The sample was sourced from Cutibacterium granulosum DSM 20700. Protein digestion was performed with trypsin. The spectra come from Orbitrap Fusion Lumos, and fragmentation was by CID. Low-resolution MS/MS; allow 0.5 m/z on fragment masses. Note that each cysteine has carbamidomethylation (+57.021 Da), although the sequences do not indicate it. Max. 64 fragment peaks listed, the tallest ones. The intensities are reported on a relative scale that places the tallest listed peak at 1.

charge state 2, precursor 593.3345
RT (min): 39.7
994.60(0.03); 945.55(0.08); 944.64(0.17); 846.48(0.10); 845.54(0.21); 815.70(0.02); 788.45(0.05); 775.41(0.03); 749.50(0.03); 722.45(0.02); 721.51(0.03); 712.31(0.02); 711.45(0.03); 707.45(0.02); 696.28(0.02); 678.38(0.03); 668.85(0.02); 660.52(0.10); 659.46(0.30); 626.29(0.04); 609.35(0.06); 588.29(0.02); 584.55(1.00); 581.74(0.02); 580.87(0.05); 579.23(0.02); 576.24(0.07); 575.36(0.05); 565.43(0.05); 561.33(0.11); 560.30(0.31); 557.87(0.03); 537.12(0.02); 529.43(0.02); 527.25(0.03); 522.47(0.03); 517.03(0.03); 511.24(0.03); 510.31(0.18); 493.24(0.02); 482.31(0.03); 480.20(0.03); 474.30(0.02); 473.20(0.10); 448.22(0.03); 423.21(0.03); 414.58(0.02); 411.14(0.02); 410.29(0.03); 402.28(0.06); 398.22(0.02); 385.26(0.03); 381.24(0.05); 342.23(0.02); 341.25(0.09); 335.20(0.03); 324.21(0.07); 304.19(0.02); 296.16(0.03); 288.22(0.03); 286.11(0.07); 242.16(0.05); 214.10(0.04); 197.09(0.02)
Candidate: QLVGEVSANIR (0.99)
Modified residues: none; Precursor mass error: +2.6 ppm; Bond coverage: 8 of 10; Source protein: Large ribosomal subunit protein uL6 (rplF, U1G9S0); Location: 141-151
Marked peaks: {"584.55": "prec-H2O(2+)", "560.30": "y5", "659.46": "y6", "845.54": "y8", "510.31": "b5-NH3", "944.64": "y9", "561.33": "y5 iso1", "473.20": "y4", "660.52": "y6 iso1", "846.48": "y8 iso1", "341.25": "b3", "945.55": "y9 iso1", "324.21": "b3-NH3", "609.35": "b6-NH3", "402.28": "y3", "242.16": "b2", "381.24": "b4-NH3", "788.45": "y7", "626.29": "b6", "214.10": "a2", "511.24": "b5-NH3 iso1", "527.25": "b5", "423.21": "y8(2+)", "385.26": "y3-NH3", "994.60": "b10-NH3", "288.22": "y2", "474.30": "y4 iso1", "398.22": "b4"}